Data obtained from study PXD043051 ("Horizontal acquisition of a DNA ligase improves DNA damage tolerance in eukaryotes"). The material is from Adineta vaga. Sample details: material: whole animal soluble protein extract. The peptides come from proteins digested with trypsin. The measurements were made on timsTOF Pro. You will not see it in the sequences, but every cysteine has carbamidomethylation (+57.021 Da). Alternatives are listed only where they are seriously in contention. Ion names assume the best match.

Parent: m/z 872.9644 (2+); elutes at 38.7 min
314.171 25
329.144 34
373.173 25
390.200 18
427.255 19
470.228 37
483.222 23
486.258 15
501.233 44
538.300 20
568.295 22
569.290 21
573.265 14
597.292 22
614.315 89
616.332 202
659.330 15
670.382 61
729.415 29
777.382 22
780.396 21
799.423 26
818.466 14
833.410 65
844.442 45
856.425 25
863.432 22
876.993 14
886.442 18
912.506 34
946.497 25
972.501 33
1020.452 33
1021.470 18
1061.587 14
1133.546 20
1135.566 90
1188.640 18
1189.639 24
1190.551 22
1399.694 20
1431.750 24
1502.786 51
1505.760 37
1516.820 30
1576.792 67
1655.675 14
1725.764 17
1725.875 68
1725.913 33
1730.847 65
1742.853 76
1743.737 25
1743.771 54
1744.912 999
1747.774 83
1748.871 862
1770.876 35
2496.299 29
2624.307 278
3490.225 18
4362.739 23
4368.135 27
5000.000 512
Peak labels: {"833.410": "y8", "946.497": "y9", "1190.551": "y11", "1431.750": "y13", "1502.786": "y14", "314.171": "b3", "427.255": "b4", "670.382": "b6", "799.423": "b7", "912.506": "b8", "573.265": "y5-NH3", "1744.912": "precursor"}
Match: LEALKDELGSVQNSNK
Probability correct: 90%
Modified residues: none
Elemental formula: C73H125N21O28
Calculated mass: 1743.9003 Da
Precursor mass error: +8.0 ppm
Bond coverage: 7 of 15
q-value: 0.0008
Neutral mass: 1743.914 Da
Order not shown by the fragments: L1-E2, G9-K16